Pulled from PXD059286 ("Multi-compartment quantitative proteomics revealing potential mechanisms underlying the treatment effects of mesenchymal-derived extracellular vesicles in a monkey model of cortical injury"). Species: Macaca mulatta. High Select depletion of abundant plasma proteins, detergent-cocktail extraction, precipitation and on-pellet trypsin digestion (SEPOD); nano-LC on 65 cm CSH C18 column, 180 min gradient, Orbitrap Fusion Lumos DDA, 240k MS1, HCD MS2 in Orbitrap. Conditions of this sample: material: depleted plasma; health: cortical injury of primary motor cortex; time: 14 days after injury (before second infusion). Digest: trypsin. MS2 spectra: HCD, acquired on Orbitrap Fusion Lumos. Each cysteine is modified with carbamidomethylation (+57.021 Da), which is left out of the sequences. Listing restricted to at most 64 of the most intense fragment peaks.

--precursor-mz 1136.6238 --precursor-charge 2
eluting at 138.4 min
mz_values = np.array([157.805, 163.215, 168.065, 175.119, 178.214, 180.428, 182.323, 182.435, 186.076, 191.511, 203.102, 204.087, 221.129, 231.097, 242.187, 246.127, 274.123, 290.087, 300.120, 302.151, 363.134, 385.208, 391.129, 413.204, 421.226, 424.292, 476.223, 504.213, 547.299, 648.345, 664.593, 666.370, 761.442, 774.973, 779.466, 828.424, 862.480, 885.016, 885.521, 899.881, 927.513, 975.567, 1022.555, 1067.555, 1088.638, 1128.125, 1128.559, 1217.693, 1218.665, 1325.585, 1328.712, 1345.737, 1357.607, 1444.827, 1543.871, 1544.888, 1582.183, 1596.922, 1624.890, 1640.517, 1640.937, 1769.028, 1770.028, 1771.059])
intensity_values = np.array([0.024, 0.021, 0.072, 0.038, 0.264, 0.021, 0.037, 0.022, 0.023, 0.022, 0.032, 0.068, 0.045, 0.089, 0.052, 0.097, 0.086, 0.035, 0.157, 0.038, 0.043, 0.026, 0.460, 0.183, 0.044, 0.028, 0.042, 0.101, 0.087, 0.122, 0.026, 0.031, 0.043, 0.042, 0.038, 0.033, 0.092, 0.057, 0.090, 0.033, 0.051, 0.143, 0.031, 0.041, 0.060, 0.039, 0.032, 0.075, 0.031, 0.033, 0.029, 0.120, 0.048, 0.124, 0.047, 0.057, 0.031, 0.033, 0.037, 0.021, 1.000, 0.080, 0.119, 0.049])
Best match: TECIKPVVQEILTITPFQR (almost certain, 99%)
Molecular formula: C102H170N26O30S; Calculated mass: 2271.2297 Da; Precursor error: +1.5 ppm; Matched intensity: 68%; Bond coverage: 15 of 18; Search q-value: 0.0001; Neutral mass: 2271.233 Da; Order taken from the database: T1-E2, P16-Q18
Identified fragments:
175.12  y1
547.30  y4
648.35  y5
761.44  y6
862.48  y7
975.57  y8
1088.64  y9
1217.69  y10
1345.74  y11
1444.83  y12
1543.87  y13
1640.94  y14
1769.03  y15
885.02  y15++
231.10  b2
391.13  b3
504.21  b4
828.42  b7
927.51  b8
1624.89  b14
1328.71  y11-NH3
203.10  a2
363.13  a3
1128.13  p-NH3++
242.19  int IK
246.13  int CI-CO
274.12  int CI
424.29  int KPVV
885.52  y15++ isotope
1544.89  y13 isotope
1770.03  y15 isotope